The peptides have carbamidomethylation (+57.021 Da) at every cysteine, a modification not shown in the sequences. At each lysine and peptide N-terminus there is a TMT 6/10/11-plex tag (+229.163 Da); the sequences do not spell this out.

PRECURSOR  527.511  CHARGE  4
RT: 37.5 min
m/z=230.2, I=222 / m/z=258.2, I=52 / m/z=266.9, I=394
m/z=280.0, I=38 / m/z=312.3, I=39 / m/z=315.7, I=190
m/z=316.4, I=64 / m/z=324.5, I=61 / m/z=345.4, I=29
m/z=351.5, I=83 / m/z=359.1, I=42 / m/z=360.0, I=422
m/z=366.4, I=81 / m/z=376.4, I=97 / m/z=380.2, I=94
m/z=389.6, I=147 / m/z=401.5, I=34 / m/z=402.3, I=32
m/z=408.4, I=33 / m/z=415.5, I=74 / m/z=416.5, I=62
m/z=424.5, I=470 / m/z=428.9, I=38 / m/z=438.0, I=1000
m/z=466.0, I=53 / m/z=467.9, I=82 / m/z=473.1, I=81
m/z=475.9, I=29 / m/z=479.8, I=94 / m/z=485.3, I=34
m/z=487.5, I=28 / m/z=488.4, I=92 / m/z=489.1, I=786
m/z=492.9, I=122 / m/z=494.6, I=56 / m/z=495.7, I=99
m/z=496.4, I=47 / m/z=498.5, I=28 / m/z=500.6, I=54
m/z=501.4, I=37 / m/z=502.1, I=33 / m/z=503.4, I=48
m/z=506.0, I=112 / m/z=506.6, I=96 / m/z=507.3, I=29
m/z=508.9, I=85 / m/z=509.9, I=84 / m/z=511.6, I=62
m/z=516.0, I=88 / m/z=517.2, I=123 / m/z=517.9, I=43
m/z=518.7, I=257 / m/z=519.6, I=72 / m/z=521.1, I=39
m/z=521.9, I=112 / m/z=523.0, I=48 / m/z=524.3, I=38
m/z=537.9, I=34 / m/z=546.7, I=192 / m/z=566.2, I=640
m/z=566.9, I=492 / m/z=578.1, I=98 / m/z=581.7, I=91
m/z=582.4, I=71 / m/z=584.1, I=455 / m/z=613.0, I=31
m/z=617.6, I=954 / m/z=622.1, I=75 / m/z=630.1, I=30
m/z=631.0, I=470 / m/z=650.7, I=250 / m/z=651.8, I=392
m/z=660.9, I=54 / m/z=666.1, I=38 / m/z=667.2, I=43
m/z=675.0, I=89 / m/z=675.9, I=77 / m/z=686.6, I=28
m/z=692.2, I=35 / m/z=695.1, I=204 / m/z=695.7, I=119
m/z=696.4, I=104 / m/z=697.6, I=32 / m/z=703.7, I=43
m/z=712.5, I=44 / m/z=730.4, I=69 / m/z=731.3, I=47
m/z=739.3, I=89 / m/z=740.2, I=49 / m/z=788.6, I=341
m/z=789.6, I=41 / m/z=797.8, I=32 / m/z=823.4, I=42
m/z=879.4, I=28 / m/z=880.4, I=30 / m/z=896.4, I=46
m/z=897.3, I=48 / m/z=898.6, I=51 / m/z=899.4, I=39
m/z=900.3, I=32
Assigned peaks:
- 376.4: y1
- 266.9: y2++
- 360.0: y4++
- 424.5: y5++
- 489.1: y6++
- 546.7: y7++
- 581.7: y8++
- 617.6: y9++
- 675.0: y10++
- 739.3: y11++
- 315.7: b3++
- 380.2: b4++
- 438.0: b5++
- 508.9: b7++
- 566.2: b8++
- 631.0: b9++
- 695.7: b10++
- 788.6: b12++
Leading candidate: ERDEDAADEEADRK (confidence 0.99)
Theoretical neutral mass: 2106.0231 Da
Backbone bonds with an ion: 10 of 13
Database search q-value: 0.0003

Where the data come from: The sample was sourced from Paratrimastix pyriformis. Recorded for this sample: material: cells; tmt channels: differential centrifugation subcellular fractions (LOPIT). Proteolytic enzyme: trypsin. Run on Orbitrap Fusion, fragmented with CID. The fragment scans are low resolution (about ±0.5 m/z).